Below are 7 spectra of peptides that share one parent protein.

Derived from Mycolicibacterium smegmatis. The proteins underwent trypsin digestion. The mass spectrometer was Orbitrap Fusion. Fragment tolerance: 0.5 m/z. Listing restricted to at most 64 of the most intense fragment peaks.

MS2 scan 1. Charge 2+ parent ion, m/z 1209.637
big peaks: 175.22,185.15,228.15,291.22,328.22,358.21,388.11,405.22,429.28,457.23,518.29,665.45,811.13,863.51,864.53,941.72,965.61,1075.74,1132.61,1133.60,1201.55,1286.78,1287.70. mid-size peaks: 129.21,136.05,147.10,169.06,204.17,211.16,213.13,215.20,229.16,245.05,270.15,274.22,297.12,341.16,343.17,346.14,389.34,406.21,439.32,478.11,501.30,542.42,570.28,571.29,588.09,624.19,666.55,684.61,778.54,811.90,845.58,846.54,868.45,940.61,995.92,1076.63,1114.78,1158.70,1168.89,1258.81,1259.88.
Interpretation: LVDEIIDGRFQPATPTFLNSGK (almost certain)
Annotation:
129.21 y1-H2O+
147.10 y1+
185.15 a2+
204.17 y2+
213.13 b2+
274.22 y3-NH3+
291.22 y3+
328.22 b3+
405.22 y4+
406.21 y4+ iso1
429.28 a4+
439.32 b4-H2O+
457.23 b4+
501.30 y5-NH3+
518.29 y5+
542.42 a5+
570.28 b5+
665.45 y6+ or b6-H2O+
778.54 b14++
811.13 y15++
845.58 y8-H2O+
863.51 y8+
864.53 y8+ iso1
868.45 y16++ or b16-H2O++
1132.61 y11+
1158.70 b10+
1286.78 b11+
1287.70 b11+ iso1

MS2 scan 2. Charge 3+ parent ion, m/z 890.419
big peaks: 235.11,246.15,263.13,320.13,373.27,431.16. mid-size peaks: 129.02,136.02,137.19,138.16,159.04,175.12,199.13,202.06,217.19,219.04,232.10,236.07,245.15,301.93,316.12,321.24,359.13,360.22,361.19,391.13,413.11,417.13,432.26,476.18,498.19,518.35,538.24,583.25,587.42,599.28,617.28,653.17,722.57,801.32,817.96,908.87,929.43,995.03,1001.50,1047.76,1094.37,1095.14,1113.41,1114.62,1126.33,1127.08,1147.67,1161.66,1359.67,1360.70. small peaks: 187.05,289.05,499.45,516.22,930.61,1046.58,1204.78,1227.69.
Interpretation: VYGVPFADVSVTEKYYEM(ox)VDDAR (almost certain)
Annotation:
136.02 imm. Y
175.12 y1+
235.11 a2+
245.15 b2-H2O+
246.15 y2+
263.13 b2+
320.13 b3+
361.19 y3+
476.18 y4+
516.22 b5+
817.96 y13++
1126.33 y19++

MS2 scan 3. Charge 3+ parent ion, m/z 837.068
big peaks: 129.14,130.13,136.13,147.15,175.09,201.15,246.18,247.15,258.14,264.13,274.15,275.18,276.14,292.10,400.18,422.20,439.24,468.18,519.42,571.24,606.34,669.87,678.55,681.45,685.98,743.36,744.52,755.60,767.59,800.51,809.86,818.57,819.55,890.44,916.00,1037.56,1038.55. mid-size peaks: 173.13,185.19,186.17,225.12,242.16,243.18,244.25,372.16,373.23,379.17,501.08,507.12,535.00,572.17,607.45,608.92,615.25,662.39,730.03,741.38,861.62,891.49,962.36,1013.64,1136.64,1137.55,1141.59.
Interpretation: QYFLQHVNQNTVFFHSQDEK (almost certain)
Annotation:
129.14 y1-H2O+
136.13 imm. Y
147.15 y1+
264.13 a2+
274.15 b2-H2O+
276.14 y2+
292.10 b2+
372.16 y6++
373.23 y3-H2O+
422.20 b3-NH3+
439.24 b3+
519.42 y4+ or y8++
606.34 y5+
607.45 y5+ iso1
662.39 b5-H2O+
743.36 y6+
890.44 y7+
891.49 y7+ iso1
1037.56 y8+
1038.55 y8+ iso1
1136.64 y9+
1141.59 b9-NH3+

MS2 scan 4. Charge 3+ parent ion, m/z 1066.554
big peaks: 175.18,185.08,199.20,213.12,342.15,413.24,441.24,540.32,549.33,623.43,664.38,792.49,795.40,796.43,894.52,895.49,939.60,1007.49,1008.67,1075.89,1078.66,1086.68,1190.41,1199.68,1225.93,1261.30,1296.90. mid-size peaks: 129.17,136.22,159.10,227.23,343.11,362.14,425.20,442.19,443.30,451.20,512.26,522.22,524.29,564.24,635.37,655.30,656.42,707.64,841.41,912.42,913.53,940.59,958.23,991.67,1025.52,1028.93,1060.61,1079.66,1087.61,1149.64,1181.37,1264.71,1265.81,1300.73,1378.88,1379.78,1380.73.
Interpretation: IIDTYAAATQHVDQGLSLTLFFKDTATTR (almost certain)
Annotation:
136.22 imm. Y
175.18 y1+
199.20 a2+
227.23 b2+
342.15 b3+
425.20 b4-H2O+
443.30 b4+
549.33 y5+
664.38 y6+
707.64 y12++
792.49 y7+
939.60 y8+
940.59 y8+ iso1
1007.49 y18++
1028.93 y28+++
1060.61 p-H2O+++
1075.89 y19++
1086.68 y9+
1087.61 y9+ iso1
1181.37 y21-H2O++
1190.41 y21++
1199.68 y10+
1225.93 y22++
1261.30 y23++
1296.90 y24++
1300.73 y11+

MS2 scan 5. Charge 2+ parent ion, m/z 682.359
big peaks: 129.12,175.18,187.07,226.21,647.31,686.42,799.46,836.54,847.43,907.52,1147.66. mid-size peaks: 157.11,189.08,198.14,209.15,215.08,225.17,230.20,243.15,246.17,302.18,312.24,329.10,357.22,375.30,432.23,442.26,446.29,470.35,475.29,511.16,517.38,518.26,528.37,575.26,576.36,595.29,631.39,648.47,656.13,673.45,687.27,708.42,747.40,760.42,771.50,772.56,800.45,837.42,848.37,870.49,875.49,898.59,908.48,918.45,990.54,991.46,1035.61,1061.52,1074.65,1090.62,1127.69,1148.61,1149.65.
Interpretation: DVNKAQIYAWR (almost certain)
Annotation:
157.11 y1-H2O+
175.18 y1+
187.07 a2+
215.08 b2+
312.24 b3-NH3+
329.10 b3+
432.23 y3+
528.37 b5+
595.29 y4+
673.45 p-H2O++
708.42 y5+
836.54 y6+
837.42 y6+ iso1
907.52 y7+
908.48 y7+ iso1
1035.61 y8+
1149.65 y9+

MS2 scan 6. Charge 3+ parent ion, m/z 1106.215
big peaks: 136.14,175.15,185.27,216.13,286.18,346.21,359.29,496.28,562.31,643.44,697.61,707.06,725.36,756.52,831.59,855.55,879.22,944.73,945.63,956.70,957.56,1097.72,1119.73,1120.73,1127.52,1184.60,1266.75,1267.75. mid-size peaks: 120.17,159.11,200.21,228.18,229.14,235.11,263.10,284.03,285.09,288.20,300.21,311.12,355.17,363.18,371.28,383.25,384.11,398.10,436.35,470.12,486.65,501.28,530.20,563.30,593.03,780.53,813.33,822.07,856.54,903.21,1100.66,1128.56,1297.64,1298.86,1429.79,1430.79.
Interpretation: ERIYYGSEEGIDFTNIYFYTVLFHALR (almost certain)
Annotation:
120.17 imm. F
136.14 imm. Y
175.15 y1+
200.21 b3++
286.18 b2+
288.20 y2+
359.29 y3+
363.18 b5++
371.28 a3+
496.28 y4+
562.31 b4+
563.30 b4+ iso1
593.03 b10++
643.44 y5+
707.06 b12++
725.36 b5+
756.52 y6+
780.53 b13++
822.07 b14-H2O++
855.55 y7+
856.54 y7+ iso1
944.73 b16++
956.70 y8+
957.56 y8+ iso1
1119.73 y9+
1120.73 y9+ iso1
1127.52 b9+
1128.56 b9+ iso1
1184.60 b10+
1266.75 y10+
1267.75 y10+ iso1
1297.64 b11+
1429.79 y11+
1430.79 y11+ iso1

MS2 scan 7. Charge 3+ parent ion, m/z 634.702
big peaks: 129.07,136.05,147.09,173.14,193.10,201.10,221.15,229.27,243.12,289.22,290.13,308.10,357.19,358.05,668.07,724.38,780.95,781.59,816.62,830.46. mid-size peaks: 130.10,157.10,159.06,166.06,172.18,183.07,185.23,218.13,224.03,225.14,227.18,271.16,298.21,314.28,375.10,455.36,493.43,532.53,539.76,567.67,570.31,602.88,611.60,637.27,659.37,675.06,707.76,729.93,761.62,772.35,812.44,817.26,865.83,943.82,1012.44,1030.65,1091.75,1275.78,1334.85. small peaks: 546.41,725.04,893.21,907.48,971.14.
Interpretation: GGGVALLLSNIREHGAPIK (almost certain)
Annotation:
129.07 y1-H2O+
147.09 y1+
172.18 b3+
271.16 b4+
314.28 a5+
357.19 y3+
455.36 b6+
611.60 y11++
668.07 y12++
724.38 y13++
780.95 y14++
816.62 y15++
865.83 y16++
907.48 y8+
1334.85 y12+

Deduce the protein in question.
Ribonucleoside-diphosphate reductase subunit alpha 1 (nrdE1, P0CG99).

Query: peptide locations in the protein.
QYFLQHVNQNTVFFHSQDEK (51-70), LVDEIIDGRFQPATPTFLNSGK (156-177), GGGVALLLSNIREHGAPIK (212-230), VYGVPFADVSVTEKYYEMVDDAR (325-347), ERIYYGSEEGIDFTNIYFYTVLFHALR (489-515), IIDTYAAATQHVDQGLSLTLFFKDTATTR (654-682), DVNKAQIYAWR (683-693).

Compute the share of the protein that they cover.
Coverage by residue: 151 of 722 (21%).